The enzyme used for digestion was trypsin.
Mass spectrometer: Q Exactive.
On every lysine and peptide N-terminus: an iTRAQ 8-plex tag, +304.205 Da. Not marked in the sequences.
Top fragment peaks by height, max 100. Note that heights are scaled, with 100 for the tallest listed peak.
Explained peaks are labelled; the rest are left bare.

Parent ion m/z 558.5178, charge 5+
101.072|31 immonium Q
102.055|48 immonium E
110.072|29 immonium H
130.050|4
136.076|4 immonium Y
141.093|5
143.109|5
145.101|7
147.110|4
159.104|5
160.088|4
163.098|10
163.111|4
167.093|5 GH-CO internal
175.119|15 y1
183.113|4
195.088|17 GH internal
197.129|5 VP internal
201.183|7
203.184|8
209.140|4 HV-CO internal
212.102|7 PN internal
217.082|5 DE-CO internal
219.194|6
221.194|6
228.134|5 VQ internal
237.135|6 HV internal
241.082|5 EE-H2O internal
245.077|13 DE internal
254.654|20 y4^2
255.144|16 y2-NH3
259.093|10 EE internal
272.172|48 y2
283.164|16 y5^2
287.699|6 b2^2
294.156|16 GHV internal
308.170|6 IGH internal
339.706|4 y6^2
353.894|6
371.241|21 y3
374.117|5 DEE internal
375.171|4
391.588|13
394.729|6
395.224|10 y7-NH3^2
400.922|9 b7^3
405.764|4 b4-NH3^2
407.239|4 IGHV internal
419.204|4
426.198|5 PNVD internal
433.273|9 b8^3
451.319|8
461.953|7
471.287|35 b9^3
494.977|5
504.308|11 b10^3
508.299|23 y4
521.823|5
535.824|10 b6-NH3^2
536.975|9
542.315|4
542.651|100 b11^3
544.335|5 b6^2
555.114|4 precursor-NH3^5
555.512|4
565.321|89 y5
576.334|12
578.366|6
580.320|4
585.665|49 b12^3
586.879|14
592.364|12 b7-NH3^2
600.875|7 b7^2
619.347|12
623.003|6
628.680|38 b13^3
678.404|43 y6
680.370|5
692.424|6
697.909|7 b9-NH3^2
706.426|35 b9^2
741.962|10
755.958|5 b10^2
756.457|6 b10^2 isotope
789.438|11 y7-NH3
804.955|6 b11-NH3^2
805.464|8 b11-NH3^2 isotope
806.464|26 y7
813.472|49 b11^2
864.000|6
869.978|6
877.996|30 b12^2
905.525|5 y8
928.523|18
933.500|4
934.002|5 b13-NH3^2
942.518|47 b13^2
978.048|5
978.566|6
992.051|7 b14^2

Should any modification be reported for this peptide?
No, nothing to report.

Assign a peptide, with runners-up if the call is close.
LRPRPYLPNVDEEVQIGHVPR (prob. 99%)